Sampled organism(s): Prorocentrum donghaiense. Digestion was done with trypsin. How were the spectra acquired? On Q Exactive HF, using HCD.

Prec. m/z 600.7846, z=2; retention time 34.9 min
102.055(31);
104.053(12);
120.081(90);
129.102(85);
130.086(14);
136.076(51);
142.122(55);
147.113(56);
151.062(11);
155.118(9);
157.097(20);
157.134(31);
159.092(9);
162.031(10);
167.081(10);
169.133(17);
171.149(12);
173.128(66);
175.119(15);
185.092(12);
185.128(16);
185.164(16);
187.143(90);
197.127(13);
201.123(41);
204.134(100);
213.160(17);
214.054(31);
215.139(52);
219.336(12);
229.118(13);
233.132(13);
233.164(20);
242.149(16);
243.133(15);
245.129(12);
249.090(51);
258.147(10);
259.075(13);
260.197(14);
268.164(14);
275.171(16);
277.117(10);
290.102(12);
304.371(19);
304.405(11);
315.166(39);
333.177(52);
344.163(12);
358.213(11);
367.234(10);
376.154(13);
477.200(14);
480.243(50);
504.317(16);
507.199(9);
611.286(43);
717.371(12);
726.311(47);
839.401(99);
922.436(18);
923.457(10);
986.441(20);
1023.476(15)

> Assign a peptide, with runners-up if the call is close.
ITM(ox)LDMFEGK, very strong

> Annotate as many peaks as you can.
| m/z | ion |
|---|---|
| 147.11 | y1 |
| 204.13 | y2 |
| 333.18 | y3 |
| 480.24 | y4 |
| 611.29 | y5 |
| 726.31 | y6 |
| 839.40 | y7 |
| 215.14 | b2 |
| 129.10 | y1-H2O |
| 130.09 | y1-NH3 |
| 315.17 | y3-H2O |
| 922.44 | y8-CH4SO |
| 1023.48 | y9-CH4SO |
| 197.13 | b2-H2O |
| 344.16 | b3-H2O |
| 187.14 | a2 |
| 201.12 | LD-CO internal |
| 229.12 | LD internal |
| 249.09 | TM(ox) internal |
| 277.12 | FE internal |
| 376.15 | M(ox)LD internal |
| 477.20 | TM(ox)LD internal |
| 102.06 | E immonium |
| 104.05 | M immonium |
| 120.08 | F immonium |

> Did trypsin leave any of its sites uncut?
None.

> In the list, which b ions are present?
b2.

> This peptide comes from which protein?
Uncharacterized protein (PCOR1329_LOCUS23770, A0ABN9RWJ0, Prorocentrum cordatum), residues 211 to 220.